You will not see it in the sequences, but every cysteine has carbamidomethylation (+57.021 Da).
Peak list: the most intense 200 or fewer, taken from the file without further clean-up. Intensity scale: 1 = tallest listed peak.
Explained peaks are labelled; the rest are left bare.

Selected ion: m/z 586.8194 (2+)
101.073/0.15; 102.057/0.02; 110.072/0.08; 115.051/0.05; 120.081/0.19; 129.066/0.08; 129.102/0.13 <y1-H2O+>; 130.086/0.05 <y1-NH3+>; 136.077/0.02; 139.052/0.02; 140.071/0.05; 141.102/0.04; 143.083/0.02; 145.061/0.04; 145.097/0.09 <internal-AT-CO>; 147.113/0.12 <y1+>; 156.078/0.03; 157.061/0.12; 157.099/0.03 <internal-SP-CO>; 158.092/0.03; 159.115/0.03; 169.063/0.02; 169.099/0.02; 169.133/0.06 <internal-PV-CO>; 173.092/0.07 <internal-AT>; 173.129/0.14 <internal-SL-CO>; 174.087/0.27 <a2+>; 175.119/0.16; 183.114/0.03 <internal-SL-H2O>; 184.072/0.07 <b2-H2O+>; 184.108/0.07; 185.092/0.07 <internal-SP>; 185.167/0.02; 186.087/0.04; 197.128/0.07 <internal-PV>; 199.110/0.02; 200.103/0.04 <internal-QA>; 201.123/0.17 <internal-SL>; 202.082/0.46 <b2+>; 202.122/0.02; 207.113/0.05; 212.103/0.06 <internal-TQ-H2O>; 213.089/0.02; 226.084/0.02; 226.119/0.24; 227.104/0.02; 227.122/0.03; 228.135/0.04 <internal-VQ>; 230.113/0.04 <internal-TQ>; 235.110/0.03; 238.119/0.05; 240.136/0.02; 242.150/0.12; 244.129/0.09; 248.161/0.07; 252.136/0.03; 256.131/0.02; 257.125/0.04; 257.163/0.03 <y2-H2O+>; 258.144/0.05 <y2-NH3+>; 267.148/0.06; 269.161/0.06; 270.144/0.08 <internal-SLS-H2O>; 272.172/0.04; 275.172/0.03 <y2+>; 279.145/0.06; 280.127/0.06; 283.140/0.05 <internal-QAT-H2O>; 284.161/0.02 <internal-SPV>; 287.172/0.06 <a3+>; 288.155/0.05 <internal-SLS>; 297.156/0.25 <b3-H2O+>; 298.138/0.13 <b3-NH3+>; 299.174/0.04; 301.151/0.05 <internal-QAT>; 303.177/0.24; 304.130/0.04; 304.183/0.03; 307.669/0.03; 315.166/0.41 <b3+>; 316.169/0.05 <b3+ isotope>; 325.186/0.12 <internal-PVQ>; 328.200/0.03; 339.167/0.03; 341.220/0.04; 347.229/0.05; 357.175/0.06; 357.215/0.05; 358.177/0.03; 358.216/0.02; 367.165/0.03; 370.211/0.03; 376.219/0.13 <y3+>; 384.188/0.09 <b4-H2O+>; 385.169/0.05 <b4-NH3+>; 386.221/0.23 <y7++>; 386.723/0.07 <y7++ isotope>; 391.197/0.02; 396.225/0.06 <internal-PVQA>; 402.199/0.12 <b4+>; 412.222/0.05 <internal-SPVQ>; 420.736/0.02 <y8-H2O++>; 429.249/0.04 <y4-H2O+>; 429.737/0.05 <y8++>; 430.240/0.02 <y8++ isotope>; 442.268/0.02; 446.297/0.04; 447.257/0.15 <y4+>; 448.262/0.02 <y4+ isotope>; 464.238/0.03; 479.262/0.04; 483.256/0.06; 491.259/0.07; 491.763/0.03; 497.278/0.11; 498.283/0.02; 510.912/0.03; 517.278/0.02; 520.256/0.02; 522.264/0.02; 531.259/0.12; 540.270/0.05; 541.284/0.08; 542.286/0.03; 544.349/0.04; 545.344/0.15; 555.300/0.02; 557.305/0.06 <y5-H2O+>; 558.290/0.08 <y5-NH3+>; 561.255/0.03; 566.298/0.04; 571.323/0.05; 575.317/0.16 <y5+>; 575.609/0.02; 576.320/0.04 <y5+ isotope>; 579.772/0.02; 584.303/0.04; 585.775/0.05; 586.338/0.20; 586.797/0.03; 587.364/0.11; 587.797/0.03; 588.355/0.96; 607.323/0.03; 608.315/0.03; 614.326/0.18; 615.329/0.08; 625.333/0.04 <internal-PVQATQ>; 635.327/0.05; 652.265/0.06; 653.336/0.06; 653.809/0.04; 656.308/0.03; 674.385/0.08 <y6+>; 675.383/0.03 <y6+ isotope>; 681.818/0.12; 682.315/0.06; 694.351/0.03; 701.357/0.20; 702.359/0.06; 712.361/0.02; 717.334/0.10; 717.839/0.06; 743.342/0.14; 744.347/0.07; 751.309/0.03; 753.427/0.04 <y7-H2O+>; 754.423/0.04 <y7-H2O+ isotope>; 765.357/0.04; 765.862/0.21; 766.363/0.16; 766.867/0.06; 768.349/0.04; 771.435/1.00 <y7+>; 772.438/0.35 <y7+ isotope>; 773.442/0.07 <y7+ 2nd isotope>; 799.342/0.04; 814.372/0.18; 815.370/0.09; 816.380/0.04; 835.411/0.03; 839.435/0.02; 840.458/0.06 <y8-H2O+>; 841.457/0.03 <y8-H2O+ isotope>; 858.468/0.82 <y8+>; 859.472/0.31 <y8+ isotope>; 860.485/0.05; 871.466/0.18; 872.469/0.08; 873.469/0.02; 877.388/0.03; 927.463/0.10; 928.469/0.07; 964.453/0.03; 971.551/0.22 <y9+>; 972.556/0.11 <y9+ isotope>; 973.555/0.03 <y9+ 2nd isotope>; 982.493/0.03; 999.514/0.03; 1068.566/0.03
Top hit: NSLSPVQATQK (almost certain, 99%)
Error: +3.9 ppm
Explained intensity: 48%
Bond coverage: 9 of 10
Protein match: Ladinin-1 (LAD1, O00515)
Location: 120-130
Organism: Homo sapiens
Order not shown by the fragments: N1-S2

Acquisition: Biological source: Homo sapiens. Recorded for this sample: material: cell line; strain: SNU119. enzyme=trypsin. How were the ions fragmented? By HCD.